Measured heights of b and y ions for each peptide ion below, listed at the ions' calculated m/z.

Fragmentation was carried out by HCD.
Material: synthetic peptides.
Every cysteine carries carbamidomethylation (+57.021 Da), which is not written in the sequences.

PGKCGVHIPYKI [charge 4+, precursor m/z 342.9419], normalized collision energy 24
132.10 24 y1
155.08 20 b2
246.12 55 b7+++
260.20 136 y2
260.66 193 y4++
283.18 7 b3
317.20 15 y5++
368.68 999 b7++
423.26 65 y3
424.57 45 y11+++
425.22 81 b8++
463.78 9 y8++
473.75 10 b9++
520.31 320 y4
555.28 20 b10++
599.30 10 b6
633.40 11 y5
736.36 20 b7
849.44 10 b8

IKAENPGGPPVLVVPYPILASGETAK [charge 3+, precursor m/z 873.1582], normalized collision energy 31
147.11 52 y1
218.15 24 y2
242.19 44 b2
432.73 29 b9++
442.27 22 b4
481.26 49 b10++
493.78 215 y10++
505.26 108 y5
530.79 239 b11++
556.31 40 b5
575.31 51 y11++
587.33 340 b12++
592.29 134 y6
623.84 118 y12++
636.87 244 b13++
663.33 140 y7
673.37 88 y13++
686.40 63 b14++
767.40 83 b8
776.41 174 y8
864.46 80 b9
889.50 45 y9
986.55 561 y10
1060.58 241 b11
1149.61 63 y11
1173.66 172 b12
1246.67 999 y12
1272.73 164 b13
1345.74 71 y13
1371.80 213 b14
1444.80 38 y14

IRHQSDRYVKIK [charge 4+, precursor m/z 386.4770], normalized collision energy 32
147.11 999 y1
204.13 394 b3++
260.20 413 y2
268.16 135 b4++
270.19 926 b2
298.49 132 b7+++
311.67 59 b5++
352.85 53 b8+++
369.19 91 b6++
385.87 53 b9+++
388.29 141 y3
403.77 80 y6++
407.25 689 b3
425.24 79 y10+++
428.57 140 b10+++
447.24 712 b7++
466.27 177 b11+++
477.27 197 y11+++
487.36 34 y4
504.80 271 y8++
528.77 344 b8++
535.31 48 b4
568.82 125 y9++
578.30 489 b9++
637.35 18 y10++
642.35 865 b10++
650.42 36 y5
737.37 132 b6
806.52 14 y6
1008.58 31 y8

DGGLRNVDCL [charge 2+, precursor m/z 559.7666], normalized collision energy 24
132.10 215 y1
173.06 55 b2
230.08 150 b3
292.13 763 y2
307.16 8 b6++
343.16 62 b4
356.69 35 b7++
407.16 257 y3
414.20 268 b8++
473.74 38 y8++
494.22 545 b9++
499.26 105 b5
502.25 27 y9++
613.31 82 b6
620.27 29 y5
712.37 550 b7
776.37 147 y6
827.40 999 b8
889.46 29 y7
946.48 28 y8
987.43 333 b9

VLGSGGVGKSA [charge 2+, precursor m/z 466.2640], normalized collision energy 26
177.09 39 y2
213.16 313 b2
270.18 46 b3
305.18 17 y3
331.68 6 y8++
357.21 18 b4
360.19 11 y9++
362.20 91 y4
414.23 5 b5
416.73 67 y10++
421.74 11 b10++
461.27 17 y5
471.26 9 b6
518.29 40 y6
570.32 17 b7
575.31 110 y7
662.35 87 y8
719.37 999 y9
755.44 11 b9
832.45 162 y10

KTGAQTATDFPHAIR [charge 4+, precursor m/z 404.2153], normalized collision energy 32
175.12 232 y1
230.15 43 b2
248.65 326 y4++
287.17 58 b3
288.20 82 y2
297.18 486 y5++
358.21 163 b4
359.24 363 y3
370.71 242 y6++
428.23 100 y7++
478.75 119 y8++
486.27 91 b5
496.30 310 y4
514.27 30 y9++
587.31 71 b6
593.35 999 y5
740.42 175 y6
855.45 76 y7
956.49 43 y8

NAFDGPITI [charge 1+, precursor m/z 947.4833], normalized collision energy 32
186.09 639 b2
233.15 727 y2
333.16 572 b3
346.23 50 y3
443.29 999 y4
448.18 278 b4
500.31 409 y5
505.20 312 b5
602.26 221 b6
615.33 68 y6
715.34 273 b7
762.40 139 y7
816.39 165 b8

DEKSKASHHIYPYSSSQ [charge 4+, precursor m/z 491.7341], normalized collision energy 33
147.08 999 y1
187.09 11 b3++
234.11 182 y2
245.08 48 b2
373.17 17 b3
378.53 27 b10+++
432.88 166 b11+++
442.22 35 b8++
460.20 14 b4
465.23 210 b12+++
502.24 14 y13+++
510.75 204 b9++
519.59 38 b13+++
548.60 36 b14+++
567.29 292 b10++
648.82 624 b11++
668.29 18 y6
697.35 72 b12++
778.88 79 b13++
822.39 26 b14++
1133.57 22 b10
1296.63 14 b11